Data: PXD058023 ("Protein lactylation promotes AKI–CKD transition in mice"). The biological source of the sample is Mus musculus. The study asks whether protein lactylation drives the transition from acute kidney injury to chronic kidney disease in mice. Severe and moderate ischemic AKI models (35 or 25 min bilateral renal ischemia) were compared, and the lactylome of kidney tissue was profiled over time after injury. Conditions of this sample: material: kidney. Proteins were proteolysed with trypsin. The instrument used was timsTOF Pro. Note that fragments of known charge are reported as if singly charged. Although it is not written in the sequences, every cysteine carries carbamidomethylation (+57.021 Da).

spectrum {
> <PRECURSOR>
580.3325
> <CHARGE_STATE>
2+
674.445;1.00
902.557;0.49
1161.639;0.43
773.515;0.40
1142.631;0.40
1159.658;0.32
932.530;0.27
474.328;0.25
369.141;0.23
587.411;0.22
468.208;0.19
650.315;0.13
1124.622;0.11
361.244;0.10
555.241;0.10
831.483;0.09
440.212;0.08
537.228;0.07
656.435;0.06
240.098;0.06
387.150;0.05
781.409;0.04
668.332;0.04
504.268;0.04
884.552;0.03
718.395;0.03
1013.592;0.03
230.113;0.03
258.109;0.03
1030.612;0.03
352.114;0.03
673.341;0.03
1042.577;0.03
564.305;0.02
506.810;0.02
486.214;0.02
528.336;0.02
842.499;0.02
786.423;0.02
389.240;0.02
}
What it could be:
1. EQEVSILK[hydroxyisobutyryl]K, 0.90
Modified residues: hydroxyisobutyrylation on K8
Chemical formula: C51H90N12O18
Theoretical neutral mass: 1158.6496 Da
Precursor mass error: +0.7 ppm
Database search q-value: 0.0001
Protein match: Myosin-9 (Myh9, Q8VDD5)
Protein positions: 1166-1174
Taxon: Mus musculus
Measured neutral mass: 1158.650 Da
Residues the ladder does not order: K8-K9
Fragment matches: 361.24 = y2, 474.33 = y3, 587.41 = y4, 674.45 = y5, 773.52 = y6, 902.56 = y7, 1030.61 = y8, 258.11 = b2, 387.15 = b3, 486.21 = b4, 656.44 = y5-H2O, 884.55 = y7-H2O, 1013.59 = y8-NH3, 506.81 = y8-H2O^2+, 240.10 = b2-H2O, 369.14 = b3-H2O, 468.21 = b4-H2O, 555.24 = b5-H2O, 668.33 = b6-H2O, 781.41 = b7-H2O, 230.11 = a2, 1159.66 = precursor, 528.34 = int(SILK[hydroxyisobutyryl])